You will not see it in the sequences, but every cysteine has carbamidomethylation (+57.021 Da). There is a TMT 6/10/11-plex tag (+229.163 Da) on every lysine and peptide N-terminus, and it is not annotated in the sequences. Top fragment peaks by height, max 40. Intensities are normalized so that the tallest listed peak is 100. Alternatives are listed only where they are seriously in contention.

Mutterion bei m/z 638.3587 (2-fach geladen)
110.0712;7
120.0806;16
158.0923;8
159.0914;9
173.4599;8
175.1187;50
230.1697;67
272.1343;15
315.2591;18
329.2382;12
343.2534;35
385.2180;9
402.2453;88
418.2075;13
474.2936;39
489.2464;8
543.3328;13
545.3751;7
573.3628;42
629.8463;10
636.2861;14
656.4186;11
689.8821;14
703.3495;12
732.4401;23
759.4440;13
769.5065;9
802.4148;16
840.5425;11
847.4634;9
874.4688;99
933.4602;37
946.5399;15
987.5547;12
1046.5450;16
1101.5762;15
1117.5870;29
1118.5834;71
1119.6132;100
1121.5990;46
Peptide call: LMVWDINR
Reliability: 0.70
Other candidates: LMVWDLNR [0.30]
Measured neutral mass: 1274.703 Da
Peak labels (best match): 175.1187 = y1, 402.2453 = y3, 703.3495 = y5, 802.4148 = y6, 933.4602 = y7, 343.2534 = b1, 474.2936 = b2, 573.3628 = b3, 759.4440 = b4, 874.4688 = b5, 987.5547 = b6, 158.0923 = y1-17, 272.1343 = y2-17, 385.2180 = y3-17, 315.2591 = a1, 629.8463 = p-17^2+, 159.0914 = immonium W, 230.1697 = intact tag
Probably co-isolated: VVDLLAPYR (2+, m/z 637.89): 543.3328 = b3, 656.4186 = b4, 732.4401 = y6, 769.5065 = b5, 840.5425 = b6, 847.4634 = y7, 946.5399 = y8

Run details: Sample from Arabidopsis thaliana. Sample conditions: material: seedling. Digestion: trypsin. These are HCD spectra acquired on Q Exactive.